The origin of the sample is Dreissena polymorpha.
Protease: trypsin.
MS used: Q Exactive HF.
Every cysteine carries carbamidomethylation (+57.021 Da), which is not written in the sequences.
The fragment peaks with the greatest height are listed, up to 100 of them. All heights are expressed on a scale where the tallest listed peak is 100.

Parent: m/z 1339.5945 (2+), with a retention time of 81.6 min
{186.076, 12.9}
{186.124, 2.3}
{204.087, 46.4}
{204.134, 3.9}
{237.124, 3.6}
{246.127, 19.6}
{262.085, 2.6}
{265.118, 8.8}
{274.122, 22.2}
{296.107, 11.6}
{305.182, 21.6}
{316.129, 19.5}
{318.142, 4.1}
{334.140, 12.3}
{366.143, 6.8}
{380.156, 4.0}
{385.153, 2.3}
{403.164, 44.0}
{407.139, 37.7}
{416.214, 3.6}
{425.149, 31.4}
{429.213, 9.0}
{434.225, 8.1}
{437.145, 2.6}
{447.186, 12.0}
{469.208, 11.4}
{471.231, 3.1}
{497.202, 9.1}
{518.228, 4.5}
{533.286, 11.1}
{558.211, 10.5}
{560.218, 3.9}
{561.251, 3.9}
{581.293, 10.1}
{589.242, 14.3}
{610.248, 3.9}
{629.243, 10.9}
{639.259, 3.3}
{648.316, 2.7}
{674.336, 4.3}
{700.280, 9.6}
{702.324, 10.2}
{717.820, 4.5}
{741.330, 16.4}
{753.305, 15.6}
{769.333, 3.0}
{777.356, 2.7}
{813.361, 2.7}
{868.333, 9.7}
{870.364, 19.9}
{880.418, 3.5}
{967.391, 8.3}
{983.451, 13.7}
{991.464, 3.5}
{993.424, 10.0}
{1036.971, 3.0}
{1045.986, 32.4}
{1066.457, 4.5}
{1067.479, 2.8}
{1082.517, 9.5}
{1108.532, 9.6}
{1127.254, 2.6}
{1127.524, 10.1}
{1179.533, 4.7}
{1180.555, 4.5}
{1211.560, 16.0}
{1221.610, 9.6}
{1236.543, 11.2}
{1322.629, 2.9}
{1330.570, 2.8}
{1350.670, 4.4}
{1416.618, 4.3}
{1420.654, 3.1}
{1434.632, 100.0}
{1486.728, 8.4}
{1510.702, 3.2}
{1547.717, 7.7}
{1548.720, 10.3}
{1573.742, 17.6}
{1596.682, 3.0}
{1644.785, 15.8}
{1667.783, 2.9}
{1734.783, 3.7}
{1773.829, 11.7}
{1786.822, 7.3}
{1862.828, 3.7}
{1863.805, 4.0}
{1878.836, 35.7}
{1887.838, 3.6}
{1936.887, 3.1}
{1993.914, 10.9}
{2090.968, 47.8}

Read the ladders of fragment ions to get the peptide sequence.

Precursor at m/z 1339.5945 and 2+, hence neutral mass 2677.174 Da.

y ions in order from the C-terminus, measured from water plus a proton (19.018):
y2 204.134: +185.116 = tentatively G + K, order unknown
y3 305.182: +101.048 = T
y4 434.225: +129.043 = E
y5 581.293: +147.068 = F
y6 741.330: +160.037 = C(+57.02)
y7 870.364: +129.034 = E
y8 983.451: +113.087 = L/I
y9 1082.517: +99.066 = V
y10 1211.560: +129.043 = E
y12 1486.728: +275.168 = tentatively F + K, order unknown
y13 1573.742: +87.014 = S
y14 1644.785: +71.043 = A
y15 1773.829: +129.044 = E
y16 1936.887: +163.058 = Y
y17 1993.914: +57.027 = G
y18 2090.968: +97.054 = P
Final y -> MH+: 587.21 = residues left unassigned

b ions: N-terminus first, starting mass one proton (1.007):
b2 265.118: +264.111 = tentatively T + Y, order unknown
b3 425.149: +160.031 = C(+57.02)
b? 1596.682: +1171.533 = residues left unassigned

Across the two ladders, b 425.149 to the complement of y 2090.968: 163.07 = Y

Combined: (264.111 Da)CYPGYEAS(275.168 Da)EVLECFET(185.116 Da). These steps give only the mass of each gap. L = Leu or Ile.

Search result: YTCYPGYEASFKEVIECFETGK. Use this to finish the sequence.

264.111 Da is YT, whose residues add up to 264.111.
275.168 Da is FK, whose residues add up to 275.163.
185.116 Da is GK, whose residues add up to 185.116.
Its calculated mass is 2677.172 Da, and the precursor gives 2677.174.

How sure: 99%
Ions assigned:
* 186.124 = y2-H2O
* 204.134 = y2
* 237.124 = a2
* 265.118 = b2
* 305.182 = y3
* 318.142 = internal YPG
* 385.153 = internal IEC-H2O
* 403.164 = internal IEC
* 407.139 = b3-H2O
* 416.214 = y4-H2O
* 425.149 = b3
* 434.225 = y4
* 437.145 = internal ECF
* 447.186 = internal PGYE
* 518.228 = internal PGYEA
* 581.293 = y5
* 741.330 = y6
* 870.364 = y7
* 983.451 = y8
* 1036.971 = y18-H2O++
* 1045.986 = y18++
* 1082.517 = y9
* 1127.524 = y19++
* 1211.560 = y10
* 1322.629 = y11-NH3
* 1330.570 = parent-H2O++
* 1486.728 = y12
* 1573.742 = y13
* 1596.682 = b13
* 1644.785 = y14
* 1773.829 = y15
* 1936.887 = y16
* 1993.914 = y17
* 2090.968 = y18